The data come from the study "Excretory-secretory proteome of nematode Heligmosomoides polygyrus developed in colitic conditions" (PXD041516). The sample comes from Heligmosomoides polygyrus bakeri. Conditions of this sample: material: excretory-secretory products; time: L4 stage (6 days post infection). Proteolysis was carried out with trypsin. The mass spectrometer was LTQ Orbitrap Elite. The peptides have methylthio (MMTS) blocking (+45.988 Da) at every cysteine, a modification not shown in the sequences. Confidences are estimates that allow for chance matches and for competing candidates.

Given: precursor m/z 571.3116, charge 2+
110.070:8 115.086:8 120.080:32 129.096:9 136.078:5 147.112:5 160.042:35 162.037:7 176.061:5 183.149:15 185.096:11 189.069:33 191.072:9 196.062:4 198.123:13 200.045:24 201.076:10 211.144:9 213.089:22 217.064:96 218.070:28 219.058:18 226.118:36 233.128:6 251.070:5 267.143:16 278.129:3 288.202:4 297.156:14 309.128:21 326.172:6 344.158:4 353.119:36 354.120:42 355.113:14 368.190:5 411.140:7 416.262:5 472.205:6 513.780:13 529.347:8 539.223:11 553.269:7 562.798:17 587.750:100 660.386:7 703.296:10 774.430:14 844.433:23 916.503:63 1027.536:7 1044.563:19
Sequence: PQAANMLQLR
Probability correct: 0.99
Modified residues: none
Calculated monoisotopic mass: 1140.6074 Da
Share of listed intensity explained: 23%
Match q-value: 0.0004
Termini: one end was not made by the enzyme
Peak assignments: 288.202 (y2 +LR), 416.262 (y3 +Q), 529.347 (y4 +L), 660.386 (y5 +M), 774.430 (y6 +N), 916.503 (y8 +AA), 1044.563 (y9 +Q), 226.118 (b2 +PQ), 297.156 (b3 +A), 368.190 (b4 +A), 1027.536 (y9-NH3), 198.123 (a2), 562.798 (parent-NH3++)